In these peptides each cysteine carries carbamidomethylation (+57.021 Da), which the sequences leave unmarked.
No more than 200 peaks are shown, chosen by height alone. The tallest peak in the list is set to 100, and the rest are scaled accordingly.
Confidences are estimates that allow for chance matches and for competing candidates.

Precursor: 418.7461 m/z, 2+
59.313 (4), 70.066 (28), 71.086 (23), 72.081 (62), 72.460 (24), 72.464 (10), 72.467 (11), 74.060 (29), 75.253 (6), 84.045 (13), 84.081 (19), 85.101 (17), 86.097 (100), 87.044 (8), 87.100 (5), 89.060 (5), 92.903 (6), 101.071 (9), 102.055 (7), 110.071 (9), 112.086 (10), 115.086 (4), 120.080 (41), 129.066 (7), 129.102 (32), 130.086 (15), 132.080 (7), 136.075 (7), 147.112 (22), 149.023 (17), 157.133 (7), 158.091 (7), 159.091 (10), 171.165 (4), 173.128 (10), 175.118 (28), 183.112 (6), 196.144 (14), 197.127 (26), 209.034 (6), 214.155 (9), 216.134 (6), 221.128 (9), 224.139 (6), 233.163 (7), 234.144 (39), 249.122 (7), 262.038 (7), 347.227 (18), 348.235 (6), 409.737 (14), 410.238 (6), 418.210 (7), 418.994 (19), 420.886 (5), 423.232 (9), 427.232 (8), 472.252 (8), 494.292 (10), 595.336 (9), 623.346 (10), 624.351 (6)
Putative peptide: QLTFLSK - very strong
Modified residues: none
Matched intensity: 45%
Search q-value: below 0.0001
Protein match: Lysine--tRNA ligase (lysU, A0A0K2GCL3)
Location: 131-137
Fragment annotation: 74.06 immonium T | 84.05 immonium Q-NH3 | 84.08 immonium K-NH3 | 86.10 immonium L/I | 87.10 immonium L/I isotope | 101.07 a1 | 120.08 immonium F | 129.10 y1-H2O | 130.09 y1-NH3 | 147.11 y1 | 214.16 a2 | 216.13 y2-H2O | 224.14 b2-H2O | 234.14 y2 | 347.23 y3 | 409.74 p-H2O 2+ | 410.24 p-H2O 2+ isotope | 472.25 b4-H2O | 494.29 y4 | 595.34 y5

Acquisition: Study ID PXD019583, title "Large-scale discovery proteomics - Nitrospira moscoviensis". organism=Nitrospira moscoviensis. The sample: run type: fraction series; strain: M-1; genome: NZ_CP011801.1; material: cells; medium: NOB mineral salts medium with nitrite; setting: membrane bioreactor, steady state; extract: soluble protein fraction, high pH reversed-phase fractionated; fraction: high pH fraction 8. Digested with trypsin. Acquisition instrument: Q Exactive.